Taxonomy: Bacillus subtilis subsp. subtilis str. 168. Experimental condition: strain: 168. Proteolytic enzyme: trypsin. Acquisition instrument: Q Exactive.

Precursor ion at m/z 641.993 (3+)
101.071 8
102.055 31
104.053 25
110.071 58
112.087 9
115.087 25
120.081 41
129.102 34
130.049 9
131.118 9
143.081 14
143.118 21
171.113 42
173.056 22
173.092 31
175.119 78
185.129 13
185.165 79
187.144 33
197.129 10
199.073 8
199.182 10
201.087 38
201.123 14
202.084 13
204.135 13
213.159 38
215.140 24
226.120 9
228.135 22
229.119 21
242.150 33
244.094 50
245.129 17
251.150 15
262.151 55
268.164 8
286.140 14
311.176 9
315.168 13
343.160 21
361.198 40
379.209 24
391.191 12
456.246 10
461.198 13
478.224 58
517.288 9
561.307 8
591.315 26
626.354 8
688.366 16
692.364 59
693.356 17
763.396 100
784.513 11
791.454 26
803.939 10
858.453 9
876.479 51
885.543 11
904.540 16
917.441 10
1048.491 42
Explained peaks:
* 175.119 = y1 +R
* 262.151 = y2 +S
* 391.191 = y3 +E
* 478.224 = y4 +S
* 591.315 = y5 +L
* 692.364 = y6 +T
* 763.396 = y7 +A
* 876.479 = y8 +L
* 917.441 = b8
* 1048.491 = b9 +M
* 245.129 = y2-NH3
* 461.198 = y4-NH3
* 343.160 = b3-H2O
* 315.168 = internal LNS
* 102.055 = imm E
* 104.053 = imm M
* 112.087 = imm R-NH3
Top candidate: GRM[Oxidation]EILNSMLATLSESR, probability 75%; alternatively GRMEILNSM[Oxidation]LATLSESR, probability 20%
Too few site-determining ions to place the modification firmly.
Observed mass: 1922.957 Da